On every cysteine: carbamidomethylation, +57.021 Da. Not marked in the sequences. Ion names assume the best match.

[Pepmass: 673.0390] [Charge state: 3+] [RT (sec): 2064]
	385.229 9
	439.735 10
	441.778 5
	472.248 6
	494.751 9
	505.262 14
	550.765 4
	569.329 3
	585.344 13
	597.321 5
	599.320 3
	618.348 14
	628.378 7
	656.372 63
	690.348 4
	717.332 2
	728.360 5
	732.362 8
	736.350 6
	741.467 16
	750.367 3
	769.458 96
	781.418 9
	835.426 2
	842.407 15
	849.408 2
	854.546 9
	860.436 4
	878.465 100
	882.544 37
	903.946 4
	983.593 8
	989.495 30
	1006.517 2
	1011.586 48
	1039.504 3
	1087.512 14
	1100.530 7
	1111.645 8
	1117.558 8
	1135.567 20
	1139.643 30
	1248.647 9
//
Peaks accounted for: y4 (505.262) | y5 +I (618.348) | y6 +Y (781.418) | y7 +P (878.465) | y7^2+ (439.735) | y8 +Q (1006.517) | y9 +E (1135.567) | y10 +L (1248.647) | b4 (472.248) | b5 +L (585.344) | b6 +A (656.372) | b7 +L (769.458) | b7^2+ (385.229) | b8 +L (882.544) | b8^2+ (441.778) | b9 +E (1011.586) | b10 +Q (1139.643) | y8-NH3 (989.495) | y9-H2O (1117.558) | a6 (628.378) | a7 (741.467) | a8 (854.546) | a9 (983.593) | a10 (1111.645) | PYIKDD internal (732.362)
Leading candidate: RLDSLALLEQPYIKDDK (99%)
Modified residues: none
Mass error: +3.0 ppm
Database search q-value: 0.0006
Precursor neutral mass: 2016.095 Da

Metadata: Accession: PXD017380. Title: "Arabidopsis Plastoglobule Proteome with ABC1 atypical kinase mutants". Organism: Arabidopsis thaliana. Protease used: trypsin. MS/MS acquired on Q Exactive.